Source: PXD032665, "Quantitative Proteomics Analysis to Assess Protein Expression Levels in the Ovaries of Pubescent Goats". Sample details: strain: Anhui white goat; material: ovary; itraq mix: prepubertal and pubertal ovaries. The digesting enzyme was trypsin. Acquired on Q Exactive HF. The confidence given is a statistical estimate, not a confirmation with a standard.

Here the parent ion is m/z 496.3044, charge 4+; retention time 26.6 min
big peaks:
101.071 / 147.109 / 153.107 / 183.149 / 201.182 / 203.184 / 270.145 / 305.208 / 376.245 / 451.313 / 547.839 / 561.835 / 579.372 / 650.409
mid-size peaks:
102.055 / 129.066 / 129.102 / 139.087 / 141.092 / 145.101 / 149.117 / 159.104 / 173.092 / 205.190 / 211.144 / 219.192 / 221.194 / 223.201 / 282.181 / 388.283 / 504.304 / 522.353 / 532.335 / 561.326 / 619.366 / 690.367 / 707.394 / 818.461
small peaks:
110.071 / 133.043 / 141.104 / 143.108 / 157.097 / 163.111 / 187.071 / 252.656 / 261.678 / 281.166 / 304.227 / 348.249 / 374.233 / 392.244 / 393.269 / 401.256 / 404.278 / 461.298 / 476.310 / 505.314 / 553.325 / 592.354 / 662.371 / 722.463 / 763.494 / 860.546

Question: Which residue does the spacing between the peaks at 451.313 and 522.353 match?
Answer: The spacing comes out at 71.040. That corresponds to alanine (A), residue mass 71.037.

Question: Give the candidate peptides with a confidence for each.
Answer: (itraq8)-AQGEK(itraq8)PLAGAK(itraq8)
Confidence in the match: probable, 90%

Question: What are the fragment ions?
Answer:
101.07	immonium Q
102.06	immonium E
261.68	y2++
282.18	internal PLA
305.21	tag ion
348.25	a1
376.25	b1
451.31	y1
476.31	a2
504.30	b2
522.35	y2
553.33	b5-NH3++
561.33	b3
561.84	b5++
579.37	y3
619.37	internal GEK(itraq8)
650.41	y4
662.37	a4
690.37	b4
763.49	y5
860.55	y6

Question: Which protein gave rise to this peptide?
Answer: Adenosylhomocysteinase like 1 (AHCYL1, A0A452FSG9), residues 137 to 147; the same sequence is also encoded elsewhere (other genes: 5).

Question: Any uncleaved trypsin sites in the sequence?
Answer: There are none.

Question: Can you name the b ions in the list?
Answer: b1, b2, b3, b4 and b5.

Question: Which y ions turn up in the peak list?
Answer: y1, y2, y3, y4, y5 and y6.